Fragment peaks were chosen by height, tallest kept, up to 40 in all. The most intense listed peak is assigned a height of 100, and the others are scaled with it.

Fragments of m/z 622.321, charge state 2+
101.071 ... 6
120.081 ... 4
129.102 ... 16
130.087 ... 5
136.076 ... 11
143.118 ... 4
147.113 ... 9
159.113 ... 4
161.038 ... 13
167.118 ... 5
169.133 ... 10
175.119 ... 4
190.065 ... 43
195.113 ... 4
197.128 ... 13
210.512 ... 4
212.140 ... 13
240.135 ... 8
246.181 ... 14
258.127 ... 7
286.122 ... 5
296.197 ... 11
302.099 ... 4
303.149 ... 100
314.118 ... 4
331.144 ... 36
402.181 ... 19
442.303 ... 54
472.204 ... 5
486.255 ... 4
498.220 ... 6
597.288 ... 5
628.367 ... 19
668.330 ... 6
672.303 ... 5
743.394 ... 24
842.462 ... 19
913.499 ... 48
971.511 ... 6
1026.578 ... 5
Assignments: 129.102 (y1-H2O); 130.087 (y1-NH3); 147.113 (y1); 169.133 (internal PV-CO); 190.065 (a1); 197.128 (internal PV); 246.181 (y2); 296.197 (internal PVV); 302.099 (internal DGE); 303.149 (a2); 331.144 (b2); 402.181 (b3); 442.303 (y4); 628.367 (y6); 743.394 (y7); 842.462 (y8); 913.499 (y9); 1026.578 (y10)
Top candidate: (cam)-C(cam)LAVDGEPVVK
Estimated confidence: 65%
Measured neutral mass: 1242.627 Da

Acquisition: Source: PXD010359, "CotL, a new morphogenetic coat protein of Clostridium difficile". Organism(s): Clostridioides difficile 630. Experimental condition: strain: 630; material: spores; extract: total spore proteins, urea 8 M. Digestion of the proteins employed trypsin. Fragmentation: HCD; instrument: Q Exactive HF.